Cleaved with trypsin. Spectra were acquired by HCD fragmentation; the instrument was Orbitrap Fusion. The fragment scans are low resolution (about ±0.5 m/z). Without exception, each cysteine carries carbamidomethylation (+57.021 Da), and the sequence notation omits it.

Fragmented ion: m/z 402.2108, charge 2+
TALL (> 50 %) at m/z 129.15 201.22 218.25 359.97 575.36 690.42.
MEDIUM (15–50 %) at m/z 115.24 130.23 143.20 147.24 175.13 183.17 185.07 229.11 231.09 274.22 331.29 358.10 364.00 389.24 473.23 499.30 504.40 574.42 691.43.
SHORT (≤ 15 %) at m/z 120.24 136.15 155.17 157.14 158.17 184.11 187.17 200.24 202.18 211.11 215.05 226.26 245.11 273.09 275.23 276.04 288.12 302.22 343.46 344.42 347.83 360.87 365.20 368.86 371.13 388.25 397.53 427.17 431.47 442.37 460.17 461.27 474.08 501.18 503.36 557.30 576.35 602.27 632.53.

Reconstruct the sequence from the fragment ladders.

The precursor at m/z 402.2108, charge 2+, has a neutral mass of 802.407 Da.

Beginning at water plus a proton (19.018), read the y ions from the C-terminus:
y1 147.24: +128.22 = K/Q
y2 218.25: +71.01 = A
y3 331.29: +113.04 = L/I
y5 575.36: +244.07 = a gap that could be D + E, or F + P, or L/I + M, or M(+15.99) + P
y6 690.42: +115.06 = D
From: last y ion; to: whole peptide (MH+); difference: 112.99 = L/I

Series: b; read from: N-terminus; start: a proton (1.007):
b2 229.11: +228.10 = a gap that could be D + L/I, or E + V, or M + P, or N + N
b4 473.23: +244.12 = a gap that could be D + E, or F + P, or L/I + M, or M(+15.99) + P
Taking water and the last b ion from MH+ leaves 312.17 = perhaps R + R

Together the steps give LD<244.12>LA(K/Q), with each open stretch written as its mass. Read L as L or I.

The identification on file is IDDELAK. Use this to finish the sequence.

244.12 = DE (calculated 244.070)
The whole peptide comes to 802.407 Da, against 802.407 measured.

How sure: near certain
Peaks accounted for: a2 = 201.22, y1-H2O = 129.15, y6 = 690.42, y5 = 575.36, y2 = 218.25, b2 = 229.11, y1 = 147.24, y6 M+1 = 691.43, y3 = 331.29, b4 = 473.23, y5 M+1 = 576.35, y5-H2O = 557.30, b2-H2O = 211.11